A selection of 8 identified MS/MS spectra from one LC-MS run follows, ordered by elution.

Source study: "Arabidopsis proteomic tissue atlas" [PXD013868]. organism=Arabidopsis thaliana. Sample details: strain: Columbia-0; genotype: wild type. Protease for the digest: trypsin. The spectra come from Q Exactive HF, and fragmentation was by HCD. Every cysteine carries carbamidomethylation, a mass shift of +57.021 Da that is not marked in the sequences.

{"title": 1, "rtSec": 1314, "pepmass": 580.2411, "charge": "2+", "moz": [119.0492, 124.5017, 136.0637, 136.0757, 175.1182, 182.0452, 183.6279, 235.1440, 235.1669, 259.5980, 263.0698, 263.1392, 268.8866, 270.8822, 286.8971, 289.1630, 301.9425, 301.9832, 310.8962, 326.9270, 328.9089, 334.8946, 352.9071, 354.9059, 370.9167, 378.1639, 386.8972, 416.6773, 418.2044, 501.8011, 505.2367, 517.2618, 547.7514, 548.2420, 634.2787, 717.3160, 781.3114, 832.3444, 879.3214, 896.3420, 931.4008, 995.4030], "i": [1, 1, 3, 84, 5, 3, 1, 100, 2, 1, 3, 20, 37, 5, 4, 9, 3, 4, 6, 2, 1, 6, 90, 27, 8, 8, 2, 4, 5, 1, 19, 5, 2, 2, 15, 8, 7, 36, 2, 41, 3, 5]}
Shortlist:
* YVDM[Oxidation]ESENR at M+1 (99%)
Mods: oxidation on M4
Monoisotopic mass: 1157.4659 Da
Share of listed intensity explained: 62%
Matched peaks:
m/z 175.1182: y1
m/z 289.1630: y2
m/z 418.2044: y3
m/z 505.2367: y4
m/z 634.2787: y5
m/z 781.3114: y6
m/z 896.3420: y7
m/z 995.4030: y8
m/z 263.1392: b2
m/z 378.1639: b3
m/z 717.3160: y6-CH4SO
m/z 832.3444: y7-CH4SO
m/z 879.3214: y7-NH3
m/z 235.1440: a2
m/z 263.0698: int. DM[Oxidation]
m/z 136.0757: immonium Y

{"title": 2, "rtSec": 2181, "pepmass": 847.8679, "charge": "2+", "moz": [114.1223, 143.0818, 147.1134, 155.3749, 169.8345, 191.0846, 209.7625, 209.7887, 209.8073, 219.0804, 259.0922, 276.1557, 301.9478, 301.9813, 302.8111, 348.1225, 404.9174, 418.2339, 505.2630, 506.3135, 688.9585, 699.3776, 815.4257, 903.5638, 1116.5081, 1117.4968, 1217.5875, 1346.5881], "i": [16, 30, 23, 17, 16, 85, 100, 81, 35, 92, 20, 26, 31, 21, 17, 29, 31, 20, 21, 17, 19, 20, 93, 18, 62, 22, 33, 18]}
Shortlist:
* SMEETGDEPVNSAAEK at M+1 (99%)
Mods: none
Monoisotopic mass: 1692.7149 Da
Share of listed intensity explained: 49%
Matched peaks:
m/z 147.1134: y1
m/z 276.1557: y2
m/z 418.2339: y4
m/z 505.2630: y5
m/z 815.4257: y8
m/z 1116.5081: y11
m/z 219.0804: b2
m/z 348.1225: b3
m/z 191.0846: a2
m/z 143.0818: int. AA
m/z 259.0922: int. EE

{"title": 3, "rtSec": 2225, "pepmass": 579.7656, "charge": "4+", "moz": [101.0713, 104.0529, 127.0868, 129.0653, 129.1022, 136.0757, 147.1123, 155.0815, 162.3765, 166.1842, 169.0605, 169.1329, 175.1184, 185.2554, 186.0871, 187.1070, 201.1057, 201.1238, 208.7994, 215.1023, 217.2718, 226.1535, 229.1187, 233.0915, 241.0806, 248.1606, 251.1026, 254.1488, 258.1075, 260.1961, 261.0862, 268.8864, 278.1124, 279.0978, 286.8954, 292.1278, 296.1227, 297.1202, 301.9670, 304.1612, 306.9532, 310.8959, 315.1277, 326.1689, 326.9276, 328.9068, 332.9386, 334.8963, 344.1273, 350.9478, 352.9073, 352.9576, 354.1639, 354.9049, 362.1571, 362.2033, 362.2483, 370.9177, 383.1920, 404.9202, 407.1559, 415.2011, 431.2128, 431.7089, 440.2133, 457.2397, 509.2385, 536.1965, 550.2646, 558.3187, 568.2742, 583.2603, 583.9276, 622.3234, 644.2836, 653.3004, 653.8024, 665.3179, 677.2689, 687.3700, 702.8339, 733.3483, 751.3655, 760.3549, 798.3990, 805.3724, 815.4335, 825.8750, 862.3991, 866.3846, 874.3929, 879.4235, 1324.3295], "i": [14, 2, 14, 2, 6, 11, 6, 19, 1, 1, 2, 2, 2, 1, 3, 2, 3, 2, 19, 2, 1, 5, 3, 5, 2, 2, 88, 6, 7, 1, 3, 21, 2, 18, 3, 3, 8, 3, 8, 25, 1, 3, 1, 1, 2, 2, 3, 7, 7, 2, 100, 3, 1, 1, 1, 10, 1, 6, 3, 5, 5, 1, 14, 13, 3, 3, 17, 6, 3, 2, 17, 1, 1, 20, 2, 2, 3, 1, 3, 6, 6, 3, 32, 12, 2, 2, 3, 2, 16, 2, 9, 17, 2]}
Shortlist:
* GPVEGQPMDVEENKKEEDER at M+1 (99%)
Mods: none
Monoisotopic mass: 2314.0383 Da
Share of listed intensity explained: 22%
Matched peaks:
m/z 175.1184: y1
m/z 304.1612: y2
m/z 677.2689: y5
m/z 805.3724: y6
m/z 653.3004: y10^2
m/z 702.8339: y11^2
m/z 760.3549: y12^2
m/z 825.8750: y13^2
m/z 874.3929: y14^2
m/z 583.2603: y14^3
m/z 155.0815: b2
m/z 254.1488: b3
m/z 383.1920: b4
m/z 440.2133: b5
m/z 568.2742: b6
m/z 665.3179: b7
m/z 644.2836: y10-H2O^2
m/z 550.2646: b6-H2O
m/z 127.0868: a2
m/z 226.1535: a3
m/z 101.0713: immonium Q
m/z 104.0529: immonium M
m/z 653.8024: y10^2 isotope

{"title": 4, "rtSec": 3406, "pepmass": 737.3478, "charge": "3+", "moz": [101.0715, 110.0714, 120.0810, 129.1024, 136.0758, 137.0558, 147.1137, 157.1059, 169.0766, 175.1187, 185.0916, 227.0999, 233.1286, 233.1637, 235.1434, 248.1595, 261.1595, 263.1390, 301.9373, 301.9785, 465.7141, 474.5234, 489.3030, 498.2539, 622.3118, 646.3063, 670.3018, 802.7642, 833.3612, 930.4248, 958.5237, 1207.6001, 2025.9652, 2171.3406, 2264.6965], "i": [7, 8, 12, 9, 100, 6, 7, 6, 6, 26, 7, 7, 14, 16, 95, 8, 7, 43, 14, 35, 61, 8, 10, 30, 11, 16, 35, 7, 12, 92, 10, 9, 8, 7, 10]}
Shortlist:
* YVAYNHTTVGTAPYGDHWR at M+2 (85%)
Mods: none
Monoisotopic mass: 2207.0185 Da
Share of listed intensity explained: 66%
Matched peaks:
m/z 175.1187: y1
m/z 498.2539: y3
m/z 670.3018: y5
m/z 833.3612: y6
m/z 930.4248: y7
m/z 465.7141: y7^2
m/z 263.1390: b2
m/z 235.1434: a2
m/z 110.0714: immonium H
m/z 136.0758: immonium Y

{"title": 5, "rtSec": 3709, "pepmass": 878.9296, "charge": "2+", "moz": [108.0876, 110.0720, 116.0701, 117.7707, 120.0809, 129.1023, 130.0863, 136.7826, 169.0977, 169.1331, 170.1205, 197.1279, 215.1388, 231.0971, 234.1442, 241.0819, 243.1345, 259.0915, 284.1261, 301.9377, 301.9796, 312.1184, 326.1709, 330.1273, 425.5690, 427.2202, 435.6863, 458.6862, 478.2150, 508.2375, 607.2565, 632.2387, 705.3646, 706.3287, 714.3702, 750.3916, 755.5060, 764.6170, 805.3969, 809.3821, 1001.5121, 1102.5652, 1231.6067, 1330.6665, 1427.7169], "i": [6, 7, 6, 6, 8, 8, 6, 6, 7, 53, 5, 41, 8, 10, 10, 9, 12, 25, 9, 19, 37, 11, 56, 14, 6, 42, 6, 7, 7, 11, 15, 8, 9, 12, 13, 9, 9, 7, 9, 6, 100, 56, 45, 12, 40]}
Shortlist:
* EEAPVETPVVVEDESK (99%)
Mods: none
Monoisotopic mass: 1755.8414 Da
Share of listed intensity explained: 77%
Protein: Cytosolic calcium-binding protein 1 (CCaP1, Q9SXE9)
Matched peaks:
m/z 234.1442: y2
m/z 478.2150: y4
m/z 607.2565: y5
m/z 706.3287: y6
m/z 805.3969: y7
m/z 1001.5121: y9
m/z 1102.5652: y10
m/z 1231.6067: y11
m/z 1330.6665: y12
m/z 1427.7169: y13
m/z 714.3702: y13^2
m/z 259.0915: b2
m/z 330.1273: b3
m/z 129.1023: y1-H2O
m/z 130.0863: y1-NH3
m/z 705.3646: y13-H2O^2
m/z 241.0819: b2-H2O
m/z 312.1184: b3-H2O
m/z 508.2375: b5-H2O
m/z 231.0971: a2
m/z 169.0977: int. AP
m/z 169.1331: int. PV-CO
m/z 197.1279: int. PV
m/z 326.1709: int. PVE
m/z 427.2202: int. PVET

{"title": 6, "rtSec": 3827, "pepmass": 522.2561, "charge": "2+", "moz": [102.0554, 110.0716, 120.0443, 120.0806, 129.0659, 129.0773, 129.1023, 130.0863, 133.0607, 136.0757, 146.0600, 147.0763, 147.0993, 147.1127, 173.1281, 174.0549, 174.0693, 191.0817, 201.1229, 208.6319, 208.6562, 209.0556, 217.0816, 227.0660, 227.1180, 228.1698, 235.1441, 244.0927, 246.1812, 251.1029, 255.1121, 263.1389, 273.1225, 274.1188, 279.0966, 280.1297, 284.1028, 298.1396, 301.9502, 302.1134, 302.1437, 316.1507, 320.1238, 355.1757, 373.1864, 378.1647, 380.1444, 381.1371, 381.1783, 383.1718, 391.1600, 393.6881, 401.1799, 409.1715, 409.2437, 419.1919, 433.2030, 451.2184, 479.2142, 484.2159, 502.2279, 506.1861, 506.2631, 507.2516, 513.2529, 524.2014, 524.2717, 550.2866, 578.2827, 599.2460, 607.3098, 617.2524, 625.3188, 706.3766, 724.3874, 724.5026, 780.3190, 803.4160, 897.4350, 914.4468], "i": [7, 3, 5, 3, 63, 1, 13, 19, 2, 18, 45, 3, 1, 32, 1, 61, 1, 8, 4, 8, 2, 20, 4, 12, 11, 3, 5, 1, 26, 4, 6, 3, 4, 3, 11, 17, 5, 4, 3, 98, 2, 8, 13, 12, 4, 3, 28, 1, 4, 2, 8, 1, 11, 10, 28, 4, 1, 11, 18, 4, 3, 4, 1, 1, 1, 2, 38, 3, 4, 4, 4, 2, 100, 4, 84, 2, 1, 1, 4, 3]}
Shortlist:
* EW[Trp->Kynurenin]VTDYVK (90%)
Mods: oxidation to kynurenine on W2
Monoisotopic mass: 1042.4971 Da
Share of listed intensity explained: 62%
Matched peaks:
m/z 147.1127: y1
m/z 246.1812: y2
m/z 409.2437: y3
m/z 524.2717: y4
m/z 625.3188: y5
m/z 724.3874: y6
m/z 320.1238: b2
m/z 419.1919: b3
m/z 129.1023: y1-H2O
m/z 130.0863: y1-NH3
m/z 228.1698: y2-H2O
m/z 506.2631: y4-H2O
m/z 607.3098: y5-H2O
m/z 706.3766: y6-H2O
m/z 897.4350: y7-NH3
m/z 302.1134: b2-H2O
m/z 401.1799: b3-H2O
m/z 502.2279: b4-H2O
m/z 617.2524: b5-H2O
m/z 780.3190: b6-H2O
m/z 102.0554: a1
m/z 513.2529: precursor-H2O^2
m/z 173.1281: int. VT-CO
m/z 201.1229: int. VT
m/z 217.0816: int. TD
m/z 235.1441: int. YV-CO
m/z 251.1029: int. DY-CO
m/z 263.1389: int. YV
m/z 279.0966: int. DY
m/z 298.1396: int. VTD-H2O
m/z 316.1507: int. VTD
m/z 378.1647: int. DYV
m/z 380.1444: int. TDY
m/z 479.2142: int. VTDY
m/z 136.0757: immonium Y

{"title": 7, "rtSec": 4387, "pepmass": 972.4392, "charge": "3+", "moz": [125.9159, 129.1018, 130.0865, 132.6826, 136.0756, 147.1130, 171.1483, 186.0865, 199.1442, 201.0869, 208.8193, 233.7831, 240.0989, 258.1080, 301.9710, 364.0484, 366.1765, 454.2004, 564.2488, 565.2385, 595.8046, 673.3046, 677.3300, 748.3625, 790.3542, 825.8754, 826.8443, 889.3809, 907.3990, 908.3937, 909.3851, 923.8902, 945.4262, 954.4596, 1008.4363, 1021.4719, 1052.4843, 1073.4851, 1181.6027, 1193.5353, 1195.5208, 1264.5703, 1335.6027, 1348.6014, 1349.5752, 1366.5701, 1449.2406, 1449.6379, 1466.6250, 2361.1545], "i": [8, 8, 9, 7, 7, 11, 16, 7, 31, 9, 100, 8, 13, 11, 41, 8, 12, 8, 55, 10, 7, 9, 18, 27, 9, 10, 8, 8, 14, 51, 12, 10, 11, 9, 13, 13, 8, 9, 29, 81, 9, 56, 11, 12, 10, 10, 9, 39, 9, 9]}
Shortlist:
* EVHYGSYATTEQVNAAGDLCAICQEK at M+1 (99%)
Mods: only the fixed ones
Monoisotopic mass: 2913.2909 Da
Share of listed intensity explained: 60%
Matched peaks:
m/z 147.1130: y1
m/z 564.2488: y4
m/z 677.3300: y5
m/z 748.3625: y6
m/z 908.3937: y7
m/z 1021.4719: y8
m/z 1193.5353: y10
m/z 1264.5703: y11
m/z 1335.6027: y12
m/z 1449.6379: y13
m/z 366.1765: b3
m/z 673.3046: b6
m/z 907.3990: b8
m/z 454.2004: b8^2
m/z 1008.4363: b9
m/z 1366.5701: b12
m/z 790.3542: b14^2
m/z 825.8754: b15^2
m/z 129.1018: y1-H2O
m/z 130.0865: y1-NH3
m/z 945.4262: y17-NH3^2
m/z 889.3809: b8-H2O
m/z 1348.6014: b12-H2O
m/z 1349.5752: b12-NH3
m/z 186.0865: int. NA
m/z 240.0989: int. EQ-H2O
m/z 258.1080: int. EQ
m/z 136.0756: immonium Y

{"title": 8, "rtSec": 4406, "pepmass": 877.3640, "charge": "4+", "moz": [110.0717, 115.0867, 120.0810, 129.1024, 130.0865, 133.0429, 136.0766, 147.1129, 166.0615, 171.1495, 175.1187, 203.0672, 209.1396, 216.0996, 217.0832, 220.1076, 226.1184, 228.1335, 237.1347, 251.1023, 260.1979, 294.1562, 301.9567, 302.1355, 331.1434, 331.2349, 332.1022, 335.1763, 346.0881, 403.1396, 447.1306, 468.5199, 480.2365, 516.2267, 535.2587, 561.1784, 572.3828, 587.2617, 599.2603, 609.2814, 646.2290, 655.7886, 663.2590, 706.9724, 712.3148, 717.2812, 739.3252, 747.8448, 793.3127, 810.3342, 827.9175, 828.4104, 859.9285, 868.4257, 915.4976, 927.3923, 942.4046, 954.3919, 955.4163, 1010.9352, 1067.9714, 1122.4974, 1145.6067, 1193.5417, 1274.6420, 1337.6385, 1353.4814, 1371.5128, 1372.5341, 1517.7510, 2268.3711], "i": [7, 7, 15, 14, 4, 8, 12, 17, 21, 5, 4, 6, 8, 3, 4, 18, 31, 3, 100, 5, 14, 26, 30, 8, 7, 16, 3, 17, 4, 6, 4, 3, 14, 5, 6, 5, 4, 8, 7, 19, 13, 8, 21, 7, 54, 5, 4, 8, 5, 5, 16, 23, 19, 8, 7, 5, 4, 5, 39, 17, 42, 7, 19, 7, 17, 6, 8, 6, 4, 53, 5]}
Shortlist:
* IGCNAM[Oxidation]FTDDDNPQGSCQFHASGPFFHDGMK at M+2 (85%)
Mods: oxidation on M6
Monoisotopic mass: 3503.4064 Da
Share of listed intensity explained: 37%
Protein: Cysteine and histidine-rich domain-containing protein RAR1 (RAR1, Q9SE33)
Matched peaks:
m/z 147.1129: y1
m/z 335.1763: y3
m/z 587.2617: y5
m/z 1122.4974: y10
m/z 1193.5417: y11
m/z 739.3252: y13^2
m/z 955.4163: y17^2
m/z 1067.9714: y19^2
m/z 712.3148: y19^3
m/z 331.1434: b3
m/z 516.2267: b5
m/z 663.2590: b6
m/z 810.3342: b7
m/z 129.1024: y1-H2O
m/z 130.0865: y1-NH3
m/z 1010.9352: y18-NH3^2
m/z 599.2603: b6-CH4SO
m/z 646.2290: b6-NH3
m/z 793.3127: b7-NH3
m/z 1353.4814: b12-NH3
m/z 216.0996: int. ASG
m/z 332.1022: int. GCN
m/z 346.0881: int. DDD
m/z 403.1396: int. GCNA
m/z 110.0717: immonium H
m/z 120.0810: immonium F
m/z 133.0429: immonium C(cam)